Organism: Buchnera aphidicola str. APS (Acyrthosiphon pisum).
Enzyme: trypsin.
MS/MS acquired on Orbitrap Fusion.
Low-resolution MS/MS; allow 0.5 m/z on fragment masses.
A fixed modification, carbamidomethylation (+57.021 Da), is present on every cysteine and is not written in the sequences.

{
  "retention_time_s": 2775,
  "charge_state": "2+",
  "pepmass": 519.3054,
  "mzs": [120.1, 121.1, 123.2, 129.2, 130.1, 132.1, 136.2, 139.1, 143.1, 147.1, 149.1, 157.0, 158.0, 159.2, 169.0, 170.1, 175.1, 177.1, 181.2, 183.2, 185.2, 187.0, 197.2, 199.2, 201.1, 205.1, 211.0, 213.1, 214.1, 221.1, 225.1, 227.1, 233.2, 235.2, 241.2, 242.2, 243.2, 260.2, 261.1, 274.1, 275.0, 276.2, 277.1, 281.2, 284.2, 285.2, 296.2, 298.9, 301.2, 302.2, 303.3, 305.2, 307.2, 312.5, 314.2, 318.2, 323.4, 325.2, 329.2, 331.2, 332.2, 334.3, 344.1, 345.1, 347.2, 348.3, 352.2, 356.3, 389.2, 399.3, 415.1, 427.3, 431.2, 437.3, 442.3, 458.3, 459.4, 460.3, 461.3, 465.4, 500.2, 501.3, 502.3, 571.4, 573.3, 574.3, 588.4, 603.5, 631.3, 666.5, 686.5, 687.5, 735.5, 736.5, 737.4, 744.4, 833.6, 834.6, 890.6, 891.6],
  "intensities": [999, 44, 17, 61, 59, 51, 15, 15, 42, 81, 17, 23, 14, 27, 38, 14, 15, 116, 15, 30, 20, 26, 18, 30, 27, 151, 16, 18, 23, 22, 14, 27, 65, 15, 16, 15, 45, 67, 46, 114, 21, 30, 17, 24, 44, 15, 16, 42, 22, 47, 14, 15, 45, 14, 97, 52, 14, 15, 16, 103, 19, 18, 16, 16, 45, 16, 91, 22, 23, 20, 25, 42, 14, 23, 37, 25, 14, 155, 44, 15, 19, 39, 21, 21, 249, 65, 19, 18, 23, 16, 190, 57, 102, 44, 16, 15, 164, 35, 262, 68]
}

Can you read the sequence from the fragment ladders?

The precursor at m/z 519.3054 with charge 2+ has a neutral mass of 1036.596 Da.

y ions in order from the C-terminus, measured from water plus a proton (19.018):
y1 147.1: +128.1 = K/Q
y2 260.2: +113.1 = L/I
y3 331.2: +71.0 = A
y4 460.3: +129.1 = E
y5 573.3: +113.0 = L/I
y6 686.5: +113.2 = L/I
y7 833.6: +147.1 = F
y8 890.6: +57.0 = G
Last y -> MH+ (whole peptide): 147.0 = F

b ladder from the N-terminus, baseline proton = 1.007:
b2 205.1: +204.1 = tentatively F + G, or G + M(+15.99), order unknown
b3 352.2: +147.1 = F

It matches FGFLIEALK, which is 1036.596 Da by calculation. The steps do not tell L from I or K from Q, so the letters chosen there are not shown by the ladders.

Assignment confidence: confident
Peak annotations:
| m/z | ion |
|---|---|
| 129.2 | y1-H2O |
| 147.1 | y1 |
| 177.1 | a2 |
| 187.0 | b2-H2O |
| 205.1 | b2 |
| 243.2 | y2-NH3 |
| 260.2 | y2 |
| 314.2 | y3-NH3 |
| 331.2 | y3 |
| 352.2 | b3 |
| 442.3 | y4-H2O |
| 460.3 | y4 |
| 461.3 | y4 iso1 |
| 573.3 | y5 |
| 574.3 | y5 iso1 |
| 686.5 | y6 |
| 687.5 | y6 iso1 |
| 833.6 | y7 |
| 834.6 | y7 iso1 |
| 890.6 | y8 |